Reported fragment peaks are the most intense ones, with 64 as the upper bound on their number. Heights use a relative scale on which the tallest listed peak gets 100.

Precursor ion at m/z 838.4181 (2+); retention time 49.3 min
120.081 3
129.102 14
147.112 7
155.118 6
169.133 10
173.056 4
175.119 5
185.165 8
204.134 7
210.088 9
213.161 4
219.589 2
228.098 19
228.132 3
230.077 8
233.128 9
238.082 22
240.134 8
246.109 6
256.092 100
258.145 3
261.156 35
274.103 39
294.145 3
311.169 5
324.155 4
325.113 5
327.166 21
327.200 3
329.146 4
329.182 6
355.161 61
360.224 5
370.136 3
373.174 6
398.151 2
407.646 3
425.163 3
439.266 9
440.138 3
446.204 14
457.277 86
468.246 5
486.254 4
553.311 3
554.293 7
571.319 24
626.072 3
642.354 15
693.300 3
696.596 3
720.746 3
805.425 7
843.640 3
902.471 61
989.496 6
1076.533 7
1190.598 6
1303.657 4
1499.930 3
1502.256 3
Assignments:
256.092 b3-H2O+
457.277 y5+
902.471 y9+
355.161 b4-H2O+
274.103 b3+
261.156 y3+
571.319 y6+
642.354 y7+
129.102 y1-H2O+
446.204 PYAN internal
240.134 GTV-H2O internal
185.165 VI-CO internal
204.134 y2+
554.293 y6-NH3+
147.112 y1+
805.425 y8+
1076.533 y11+
246.109 a3+
989.496 y10+
373.174 b4+
468.246 b5-H2O+
311.169 NPV internal
360.224 y4+
213.161 VI internal
173.056 b2+
1303.657 y13+
486.254 b5+
258.145 GTV internal
228.132 IN internal
327.200 VIN internal
Putative peptide: DGTVINSSPYANPVGGK - 99%
Modified residues: none
Molecular formula: C72H114N20O26
Monoisotopic mass: 1674.8213 Da
Precursor mass error: +0.2 ppm
Bonds covered: 15 of 16
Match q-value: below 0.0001
From protein: Hexapeptide repeat of succinyl-transferase family protein (BG04_3426, A0A0B6AAM0)
Protein positions: 53-69
Neutral mass: 1674.822 Da
Stretches of unproven order: D1-G2

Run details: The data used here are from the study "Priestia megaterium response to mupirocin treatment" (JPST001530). Sample: Priestia megaterium NBRC 15308 = ATCC 14581. Recorded for this sample: strain: NBRC 15308 (ATCC 14581). The peptides come from proteins digested with trypsin. Spectrometer: Q Exactive.